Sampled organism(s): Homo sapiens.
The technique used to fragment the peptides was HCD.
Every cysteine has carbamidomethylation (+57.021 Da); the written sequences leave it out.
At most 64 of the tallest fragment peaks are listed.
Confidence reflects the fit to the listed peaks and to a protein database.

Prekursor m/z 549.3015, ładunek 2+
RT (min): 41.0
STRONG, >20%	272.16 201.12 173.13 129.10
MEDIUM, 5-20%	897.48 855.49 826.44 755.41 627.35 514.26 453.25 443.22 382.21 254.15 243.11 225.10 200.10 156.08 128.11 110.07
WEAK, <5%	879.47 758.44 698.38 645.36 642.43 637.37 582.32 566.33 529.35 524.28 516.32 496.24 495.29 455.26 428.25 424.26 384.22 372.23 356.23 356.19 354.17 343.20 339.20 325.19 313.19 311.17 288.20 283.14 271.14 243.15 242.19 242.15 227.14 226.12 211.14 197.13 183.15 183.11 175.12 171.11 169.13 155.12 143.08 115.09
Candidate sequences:
1. TVAAGALASLSH (99%)
Elemental formula: C47H80N14O16
Calculated monoisotopic mass: 1096.5877 Da
Bond coverage: 10 of 11
Protein: Immunoglobulin superfamily containing leucine-rich repeat protein (ISLR, O14498)
Measured neutral mass: 1096.588 Da
Stretches of unproven order: T1-V2
Annotation:
- 156.08: y_1
- 243.11: y_2
- 356.19: y_3
- 443.22: y_4
- 514.26: y_5
- 627.35: y_6
- 698.38: y_7
- 755.41: y_8
- 826.44: y_9
- 897.48: y_10
- 201.12: b_2
- 272.16: b_3
- 343.20: b_4
- 855.49: b_10
- 225.10: y_2-18
- 879.47: y_10-18
- 183.11: b_2-18
- 254.15: b_3-18
- 325.19: b_4-18
- 382.21: b_5-18
- 453.25: b_6-18
- 566.33: b_7-18
- 637.37: b_8-18
- 173.13: a_2
- 115.09: internal-AA-28
- 143.08: internal-AA
- 171.11: internal-VA
- 200.10: internal-AAG
- 242.15: internal-VAA
- 271.14: internal-AAGA
- 313.19: internal-AGAL
- 110.07: H immonium